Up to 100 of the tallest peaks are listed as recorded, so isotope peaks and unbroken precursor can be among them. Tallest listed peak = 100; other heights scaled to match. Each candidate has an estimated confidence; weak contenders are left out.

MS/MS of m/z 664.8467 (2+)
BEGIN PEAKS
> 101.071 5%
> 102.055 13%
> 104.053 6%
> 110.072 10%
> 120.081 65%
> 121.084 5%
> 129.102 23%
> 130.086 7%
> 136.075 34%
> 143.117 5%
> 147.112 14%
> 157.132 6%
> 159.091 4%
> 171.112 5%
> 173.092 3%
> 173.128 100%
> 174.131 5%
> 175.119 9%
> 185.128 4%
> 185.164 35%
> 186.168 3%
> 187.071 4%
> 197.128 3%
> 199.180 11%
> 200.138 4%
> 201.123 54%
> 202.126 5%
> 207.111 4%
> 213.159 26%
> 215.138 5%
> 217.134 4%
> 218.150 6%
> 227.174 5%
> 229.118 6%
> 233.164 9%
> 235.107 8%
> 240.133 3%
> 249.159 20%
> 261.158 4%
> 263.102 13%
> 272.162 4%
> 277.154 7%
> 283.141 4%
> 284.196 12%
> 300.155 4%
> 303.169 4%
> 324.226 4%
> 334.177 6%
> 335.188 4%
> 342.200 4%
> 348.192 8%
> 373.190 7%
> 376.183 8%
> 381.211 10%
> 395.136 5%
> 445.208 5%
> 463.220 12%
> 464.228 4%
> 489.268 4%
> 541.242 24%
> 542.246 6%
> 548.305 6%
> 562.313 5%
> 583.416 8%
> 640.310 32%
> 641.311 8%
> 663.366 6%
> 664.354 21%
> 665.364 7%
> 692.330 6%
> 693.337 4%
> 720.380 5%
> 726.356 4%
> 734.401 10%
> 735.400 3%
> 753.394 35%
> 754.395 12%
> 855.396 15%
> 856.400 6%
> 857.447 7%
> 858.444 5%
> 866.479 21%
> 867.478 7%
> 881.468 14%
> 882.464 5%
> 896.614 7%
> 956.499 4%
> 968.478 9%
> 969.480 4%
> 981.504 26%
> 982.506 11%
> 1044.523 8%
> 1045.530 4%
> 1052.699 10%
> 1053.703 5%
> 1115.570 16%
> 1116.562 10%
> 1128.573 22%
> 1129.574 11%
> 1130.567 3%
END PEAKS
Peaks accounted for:
147.112 y1
218.150 y2
381.211 y3
541.242 y4
640.310 y5
753.394 y6
866.479 y7
981.504 y8
1128.573 y9
201.123 b2
348.192 b3
463.220 b4
129.102 y1-H2O
130.086 y1-NH3
200.138 y2-H2O
445.208 b4-H2O
173.128 a2
185.164 internal-IV-CO
199.180 internal-II-CO
207.111 internal-YA-CO
213.159 internal-IV
227.174 internal-II
229.118 internal-DI
233.164 internal-LF-CO
235.107 internal-YA
261.158 internal-LF
263.102 internal-FD
342.200 internal-DII
373.190 internal-IVC(cam)
376.183 internal-LFD
395.136 internal-C(cam)YA
489.268 internal-LFDI
120.081 F immonium
136.075 Y immonium
121.084 F immonium M+1
174.131 a2 M+1
186.168 internal-IV-CO M+1
202.126 b2 M+1
542.246 y4 M+1
641.311 y5 M+1
754.395 y6 M+1
867.478 y7 M+1
982.506 y8 M+1
1129.574 y9 M+1
Possible identities: {"SLFDIIVC(cam)YAK": 0.99}
Formula: C62H97N13O17S; Precursor mass error: -4.3 ppm; Explained intensity: 66%; Species: Nasonia vitripennis; Precursor neutral mass: 1327.679 Da; Residues whose order the peaks leave open: S1-L2
Probably mixed in: YIGVSILPLLIK (2+, m/z 664.93): b2 277.154, b3 334.177, y5 583.416, y8 896.614, y10 1052.699

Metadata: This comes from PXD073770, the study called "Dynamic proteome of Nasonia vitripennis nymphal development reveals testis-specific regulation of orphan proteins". The sample under study is from Nasonia vitripennis. Enzymatic digestion was performed using trypsin. Acquired on Q Exactive HF.